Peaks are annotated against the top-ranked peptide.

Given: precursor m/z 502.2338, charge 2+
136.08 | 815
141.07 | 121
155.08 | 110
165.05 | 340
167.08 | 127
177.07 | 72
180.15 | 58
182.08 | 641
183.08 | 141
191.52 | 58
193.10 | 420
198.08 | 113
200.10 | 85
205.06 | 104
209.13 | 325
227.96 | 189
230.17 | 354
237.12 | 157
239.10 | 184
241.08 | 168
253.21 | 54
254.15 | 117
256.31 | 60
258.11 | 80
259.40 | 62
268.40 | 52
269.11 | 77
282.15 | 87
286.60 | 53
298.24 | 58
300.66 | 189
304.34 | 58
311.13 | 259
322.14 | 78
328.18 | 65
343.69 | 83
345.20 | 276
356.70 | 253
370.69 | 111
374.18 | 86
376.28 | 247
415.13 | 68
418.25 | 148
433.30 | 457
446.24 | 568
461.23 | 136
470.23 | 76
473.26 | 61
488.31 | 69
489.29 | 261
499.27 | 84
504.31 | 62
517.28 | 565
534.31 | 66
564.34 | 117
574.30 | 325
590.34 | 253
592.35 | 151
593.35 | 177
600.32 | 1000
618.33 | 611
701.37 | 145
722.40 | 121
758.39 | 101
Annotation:
182.08  y1 +Y
239.10  y2 +G
345.20  b1 +[TMT6plex]-D
446.24  b2 +T
517.28  b3 +A
618.33  b4 +T
322.14  y3-CH4SO
499.27  b3-H2O
600.32  b4-H2O
701.37  b5-CH4SO
758.39  b6-CH4SO
418.25  a2
489.29  a3
590.34  a4
470.23  prec-CH4SO(2+)
177.07  M[Oxidation]G-CO internal
205.06  M[Oxidation]G internal
136.08  imm. Y
230.17  intact tag
What it could be:
* [TMT6plex]-DTATM[Oxidation]GY (confidence 0.99)
Elemental formula: C39[13C]4H67N8[15N]O16S
Precursor mass error: -0.1 ppm
Explained intensity: 50%
Bonds covered: 6 of 6
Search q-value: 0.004
Protein match: Heat shock protein 83 (Hsp83, P02828)
Position in protein: 606-612
Organism: Drosophila melanogaster
Termini: one end was not made by the enzyme

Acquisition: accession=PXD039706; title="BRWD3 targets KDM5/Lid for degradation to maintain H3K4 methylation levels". This one is from Drosophila melanogaster. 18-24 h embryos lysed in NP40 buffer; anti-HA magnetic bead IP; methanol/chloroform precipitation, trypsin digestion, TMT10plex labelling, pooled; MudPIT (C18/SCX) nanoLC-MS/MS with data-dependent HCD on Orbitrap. The sample: material: embryos; time: 18-24 h after egg laying; extract: anti-HA immunoprecipitation; mixed conditions: BRWD3-HA IP and Oregon-R control IP, 3 replicates each. Proteins were subjected to digestion with trypsin. Spectra were recorded on Orbitrap Fusion using HCD fragmentation.